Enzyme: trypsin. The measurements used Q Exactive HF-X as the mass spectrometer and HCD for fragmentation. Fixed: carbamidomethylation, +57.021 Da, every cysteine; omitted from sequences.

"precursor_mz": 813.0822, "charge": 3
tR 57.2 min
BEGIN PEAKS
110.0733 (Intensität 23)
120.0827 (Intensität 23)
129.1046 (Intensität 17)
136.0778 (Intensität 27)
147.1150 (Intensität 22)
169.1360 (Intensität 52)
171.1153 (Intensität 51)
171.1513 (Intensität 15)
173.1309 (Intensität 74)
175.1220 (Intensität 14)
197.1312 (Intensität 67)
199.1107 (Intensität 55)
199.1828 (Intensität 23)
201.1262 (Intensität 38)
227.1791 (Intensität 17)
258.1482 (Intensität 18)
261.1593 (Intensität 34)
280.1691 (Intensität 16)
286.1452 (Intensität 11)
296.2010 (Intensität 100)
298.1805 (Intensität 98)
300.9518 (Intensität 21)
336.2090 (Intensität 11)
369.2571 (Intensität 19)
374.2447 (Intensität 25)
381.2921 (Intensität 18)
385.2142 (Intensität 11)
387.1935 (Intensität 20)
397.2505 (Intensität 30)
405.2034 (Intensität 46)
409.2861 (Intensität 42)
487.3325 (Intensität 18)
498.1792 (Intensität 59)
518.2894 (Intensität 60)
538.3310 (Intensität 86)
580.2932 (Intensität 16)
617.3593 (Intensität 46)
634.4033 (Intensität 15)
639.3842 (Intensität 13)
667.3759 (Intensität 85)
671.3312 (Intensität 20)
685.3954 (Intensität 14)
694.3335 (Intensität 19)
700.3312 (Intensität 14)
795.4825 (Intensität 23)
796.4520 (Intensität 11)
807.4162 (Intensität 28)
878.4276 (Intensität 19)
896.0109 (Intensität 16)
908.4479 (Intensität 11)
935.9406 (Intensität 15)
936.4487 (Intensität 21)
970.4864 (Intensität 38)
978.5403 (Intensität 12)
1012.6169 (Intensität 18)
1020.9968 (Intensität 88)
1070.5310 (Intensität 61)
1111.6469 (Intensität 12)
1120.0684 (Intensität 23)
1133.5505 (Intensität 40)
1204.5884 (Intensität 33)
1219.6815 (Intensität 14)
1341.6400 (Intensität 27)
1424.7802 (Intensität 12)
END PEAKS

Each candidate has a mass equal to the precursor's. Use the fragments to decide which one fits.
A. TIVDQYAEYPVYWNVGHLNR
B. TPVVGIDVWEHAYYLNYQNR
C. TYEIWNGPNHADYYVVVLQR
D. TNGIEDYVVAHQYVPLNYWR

Choose B, TPVVGIDVWEHAYYLNYQNR. Matched ions (b and y): 1 for A, 17 for B, 1 for C and 1 for D.

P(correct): 0.99
Explained peaks:
H immonium: 110.0733
Y immonium: 136.0778
a(2): 171.1153
y(1): 175.1220
b(2): 199.1107
b(3)-H2O: 280.1691
int(GID): 286.1452
int(PVV): 296.2010
b(3): 298.1805
a(4): 369.2571
int(VGID): 385.2142
b(4): 397.2505
y(4): 580.2932
y(10)++: 671.3312
y(5): 694.3335
y(6): 807.4162
y(13)++: 878.4276
y(14)++: 935.9406
y(14)++ M+1: 936.4487
y(7): 970.4864
y(16)++: 1020.9968
y(17)++: 1070.5310
y(18)++: 1120.0684
y(8): 1133.5505
y(9): 1204.5884
y(10): 1341.6400
Another precursor seems to contribute: SIGFTNEQIFIINK/2 at m/z 812.45, with y(1) 147.1150, b(2) 201.1262, b(3) 258.1482, y(2) 261.1593, y(3) 374.2447, y(4) 487.3325, y(5) 634.4033, y(10) 1219.6815